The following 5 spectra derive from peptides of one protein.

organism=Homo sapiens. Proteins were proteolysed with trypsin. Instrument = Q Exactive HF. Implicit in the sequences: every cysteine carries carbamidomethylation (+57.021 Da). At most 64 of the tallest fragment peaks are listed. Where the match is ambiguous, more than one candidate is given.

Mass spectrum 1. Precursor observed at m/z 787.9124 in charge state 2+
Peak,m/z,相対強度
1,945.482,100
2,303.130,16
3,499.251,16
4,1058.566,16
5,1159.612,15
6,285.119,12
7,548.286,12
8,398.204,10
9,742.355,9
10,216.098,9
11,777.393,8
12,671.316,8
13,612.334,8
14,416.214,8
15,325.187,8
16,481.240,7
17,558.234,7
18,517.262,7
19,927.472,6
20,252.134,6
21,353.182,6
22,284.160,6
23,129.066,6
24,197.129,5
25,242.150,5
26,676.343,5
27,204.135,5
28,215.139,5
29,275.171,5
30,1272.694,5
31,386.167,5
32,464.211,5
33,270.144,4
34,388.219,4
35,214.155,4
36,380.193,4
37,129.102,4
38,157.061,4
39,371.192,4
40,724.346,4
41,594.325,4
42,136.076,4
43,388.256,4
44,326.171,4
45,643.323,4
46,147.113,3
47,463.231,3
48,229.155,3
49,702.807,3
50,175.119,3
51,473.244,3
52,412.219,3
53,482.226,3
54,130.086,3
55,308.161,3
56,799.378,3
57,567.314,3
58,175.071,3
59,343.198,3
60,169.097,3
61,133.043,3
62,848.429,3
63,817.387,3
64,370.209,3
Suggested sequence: SSQLTLPATQCLAGK
How sure: 0.99
Peak identities:
147.113 y1
204.135 y2
275.171 y3
388.256 y4
548.286 y5
676.343 y6
777.393 y7
848.429 y8
945.482 y9
473.244 y9++
1058.566 y10
1159.612 y11
1272.694 y12
175.071 b2
303.130 b3
416.214 b4
517.262 b5
129.102 y1-H2O
130.086 y1-NH3
380.193 y7-H2O++
927.472 y9-H2O
157.061 b2-H2O
285.119 b3-H2O
398.204 b4-H2O
499.251 b5-H2O
612.334 b6-H2O
388.219 a4
129.066 int. AG
169.097 int. PA
197.129 int. LT-H2O
214.155 int. QL-CO
215.139 int. LT
216.098 int. SQ
242.150 int. QL
252.134 int. PAT-H2O
270.144 int. PAT
325.187 int. QLT-H2O
343.198 int. QLT
558.234 int. PATQC
671.316 int. PATQCL
133.043 imm(C(cam))

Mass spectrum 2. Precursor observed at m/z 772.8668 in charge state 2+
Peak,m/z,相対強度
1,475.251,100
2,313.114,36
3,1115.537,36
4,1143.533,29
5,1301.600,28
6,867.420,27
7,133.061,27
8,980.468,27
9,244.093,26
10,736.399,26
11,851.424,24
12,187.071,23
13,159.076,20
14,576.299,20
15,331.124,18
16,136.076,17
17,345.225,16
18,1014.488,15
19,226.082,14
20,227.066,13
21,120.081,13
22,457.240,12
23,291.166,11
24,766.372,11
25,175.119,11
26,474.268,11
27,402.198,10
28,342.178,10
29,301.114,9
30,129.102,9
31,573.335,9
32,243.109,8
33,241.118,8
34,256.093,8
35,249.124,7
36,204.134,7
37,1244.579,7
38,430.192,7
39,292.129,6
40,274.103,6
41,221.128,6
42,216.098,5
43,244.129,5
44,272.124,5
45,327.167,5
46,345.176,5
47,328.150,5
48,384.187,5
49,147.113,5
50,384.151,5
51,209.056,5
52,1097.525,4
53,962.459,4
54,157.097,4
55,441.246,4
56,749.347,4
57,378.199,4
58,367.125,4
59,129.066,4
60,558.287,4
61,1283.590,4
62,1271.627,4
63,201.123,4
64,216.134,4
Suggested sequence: DASGVTFTW(+3.99)TPSSGK
How sure: 0.90
Peak identities:
147.113 y1
204.134 y2
291.166 y3
378.199 y4
475.251 y5
576.299 y6
766.372 y7
867.420 y8
1014.488 y9
1115.537 y10
1271.627 y12
187.071 b2
274.103 b3
331.124 b4
430.192 b5
129.102 y1-H2O
457.240 y5-H2O
558.287 y6-H2O
749.347 y7-NH3
1097.525 y10-H2O
256.093 b3-H2O
313.114 b4-H2O
159.076 a2
402.198 a5
157.097 int. GV
201.123 int. VT
216.098 int. ASG
221.128 int. TF-CO
244.129 int. SGV
249.124 int. TF
272.124 int. PSS
292.129 int. TW(+3.99)
345.176 int. SGVT
120.081 imm(F)

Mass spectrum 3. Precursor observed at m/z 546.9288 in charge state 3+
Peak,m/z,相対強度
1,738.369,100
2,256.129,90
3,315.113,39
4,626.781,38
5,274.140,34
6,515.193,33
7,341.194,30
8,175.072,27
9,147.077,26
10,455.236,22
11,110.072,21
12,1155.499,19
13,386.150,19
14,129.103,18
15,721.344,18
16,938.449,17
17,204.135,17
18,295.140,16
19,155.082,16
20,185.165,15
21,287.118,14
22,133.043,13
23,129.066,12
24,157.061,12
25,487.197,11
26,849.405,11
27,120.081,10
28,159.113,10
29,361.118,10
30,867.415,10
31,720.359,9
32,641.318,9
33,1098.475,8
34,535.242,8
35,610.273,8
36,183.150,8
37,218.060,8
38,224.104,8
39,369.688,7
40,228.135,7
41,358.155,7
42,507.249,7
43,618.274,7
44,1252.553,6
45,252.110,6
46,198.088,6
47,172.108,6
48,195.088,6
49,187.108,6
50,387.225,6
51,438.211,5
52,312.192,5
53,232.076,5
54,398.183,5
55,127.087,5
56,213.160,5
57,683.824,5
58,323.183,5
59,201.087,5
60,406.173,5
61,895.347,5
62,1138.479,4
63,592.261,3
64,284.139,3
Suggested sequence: SSVLPGCAEPWNHGK
How sure: 0.99
Peak identities:
204.135 y2
341.194 y3
455.236 y4
641.318 y5
738.369 y6
369.688 y6++
867.415 y7
938.449 y8
1098.475 y9
1155.499 y10
1252.553 y11
626.781 y11++
175.072 b2
274.140 b3
387.225 b4
129.103 y1-H2O
187.108 y2-NH3
323.183 y3-H2O
438.211 y4-NH3
721.344 y6-NH3
849.405 y7-H2O
1138.479 y10-NH3
618.274 y11-NH3++
157.061 b2-H2O
256.129 b3-H2O
147.077 a2
127.087 int. PG-CO
155.082 int. PG
185.165 int. VL-CO
195.088 int. HG
201.087 int. AE
213.160 int. VL
218.060 int. GC
232.076 int. CA
252.110 int. NH
284.139 int. PW
315.113 int. PGC
361.118 int. CAE
386.150 int. PGCA
398.183 int. PWN
515.193 int. PGCAE
535.242 int. PWNH
592.261 int. PWNHG
110.072 imm(H)
133.043 imm(C(cam))

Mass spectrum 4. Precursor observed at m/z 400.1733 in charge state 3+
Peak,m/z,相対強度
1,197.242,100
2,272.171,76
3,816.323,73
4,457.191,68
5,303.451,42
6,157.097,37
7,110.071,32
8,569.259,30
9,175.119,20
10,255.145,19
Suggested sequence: TPSPSCCHPR
How sure: 0.99
Peak identities:
175.119 y1
272.171 y2
569.259 y4
816.323 y6
457.191 y7++
255.145 y2-NH3
110.071 imm(H)

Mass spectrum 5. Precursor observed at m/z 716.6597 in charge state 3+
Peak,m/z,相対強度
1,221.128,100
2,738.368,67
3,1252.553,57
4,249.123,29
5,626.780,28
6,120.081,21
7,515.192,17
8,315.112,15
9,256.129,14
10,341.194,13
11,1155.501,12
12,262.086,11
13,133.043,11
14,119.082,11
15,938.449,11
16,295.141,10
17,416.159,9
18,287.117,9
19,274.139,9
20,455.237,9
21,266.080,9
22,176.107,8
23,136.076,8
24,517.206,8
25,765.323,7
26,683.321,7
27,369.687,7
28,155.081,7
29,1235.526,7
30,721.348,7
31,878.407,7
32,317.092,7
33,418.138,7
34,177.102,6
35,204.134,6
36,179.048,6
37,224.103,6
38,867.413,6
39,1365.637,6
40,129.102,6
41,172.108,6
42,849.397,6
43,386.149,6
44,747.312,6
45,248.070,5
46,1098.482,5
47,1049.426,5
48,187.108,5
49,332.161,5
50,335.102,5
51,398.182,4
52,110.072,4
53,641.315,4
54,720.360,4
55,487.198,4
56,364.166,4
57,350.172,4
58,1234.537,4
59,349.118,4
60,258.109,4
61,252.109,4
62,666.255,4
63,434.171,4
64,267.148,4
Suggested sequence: CYSVSSVLPGCAEPWNHGK
How sure: 0.99
Peak identities:
204.134 y2
341.194 y3
455.237 y4
641.315 y5
738.368 y6
369.687 y6++
867.413 y7
938.449 y8
1098.482 y9
1155.501 y10
1252.553 y11
626.780 y11++
1365.637 y12
683.321 y12++
129.102 y1-H2O
187.108 y2-NH3
721.348 y6-NH3
849.397 y7-H2O
1234.537 y11-H2O
1235.526 y11-NH3
666.255 b6-H2O
765.323 b7-H2O
878.407 b8-H2O
133.043 a1
155.081 int. PG
252.109 int. NH
256.129 int. SVS-H2O
274.139 int. SVS
315.112 int. PGC
332.161 int. YSV-H2O
350.172 int. YSV
386.149 int. PGCA
398.182 int. PWN
418.138 int. GCAE
515.192 int. PGCAE
110.072 imm(H)
136.076 imm(Y)

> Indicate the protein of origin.
Immunoglobulin heavy constant alpha 1 (IGHA1, P01876).

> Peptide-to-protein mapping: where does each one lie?
SSQLTLPATQCLAGK (67-81), TPSPSCCHPR (117-126), DASGVTFTWTPSSGK (154-168), CYSVSSVLPGCAEPWNHGK (182-200), SSVLPGCAEPWNHGK (186-200).

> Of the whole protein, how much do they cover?
Coverage = 59/398 residues = 15%.